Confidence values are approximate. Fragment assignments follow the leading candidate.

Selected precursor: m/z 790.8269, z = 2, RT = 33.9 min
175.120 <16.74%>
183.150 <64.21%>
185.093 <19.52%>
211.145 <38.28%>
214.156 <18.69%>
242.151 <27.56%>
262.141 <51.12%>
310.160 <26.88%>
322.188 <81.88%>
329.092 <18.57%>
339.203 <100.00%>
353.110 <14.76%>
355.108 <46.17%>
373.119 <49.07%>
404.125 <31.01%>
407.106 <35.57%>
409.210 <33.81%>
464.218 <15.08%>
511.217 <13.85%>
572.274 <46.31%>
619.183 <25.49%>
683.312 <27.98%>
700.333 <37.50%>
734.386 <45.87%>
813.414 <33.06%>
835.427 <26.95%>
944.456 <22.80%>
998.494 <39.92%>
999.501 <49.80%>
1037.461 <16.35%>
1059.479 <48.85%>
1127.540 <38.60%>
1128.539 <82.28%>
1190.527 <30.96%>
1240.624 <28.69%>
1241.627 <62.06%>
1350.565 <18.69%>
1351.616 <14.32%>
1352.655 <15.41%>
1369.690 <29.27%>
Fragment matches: 262.141 = y2 +DK, 409.210 = y3 +F, 572.274 = y4 +Y, 700.333 = y5 +Q, 813.414 = y6 +I, 944.456 = y7 +M, 1059.479 = y8 +D, 1190.527 = y9 +M, 1350.565 = y10 +C[+57.0215], 683.312 = y5-NH3, 464.218 = y7-NH3++, 373.119 = b3-H2O, 619.183 = b5-H2O, 407.106 = internal-C[+57.0215]MD
Putative IDs:
  ETC[+57.0215]MDMIQYFDK	99%
Elemental formula: C67H101N15O23S3
Error: +2.3 ppm
Neutral mass: 1579.639 Da
Order taken from the database: E1-T2, D11-K12

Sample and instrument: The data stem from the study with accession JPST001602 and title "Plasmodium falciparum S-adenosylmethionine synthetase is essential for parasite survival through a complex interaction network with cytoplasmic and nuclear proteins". Sample conditions: organism: Plasmodium falciparum; strain: NF54; extract: streptavidin pull-down of biotinylated proteins; method: nanoLC-MS/MS Orbitrap Exploris 480 DDA positive mode. Proteolysis was carried out with trypsin. Ion dissociation was performed by HCD.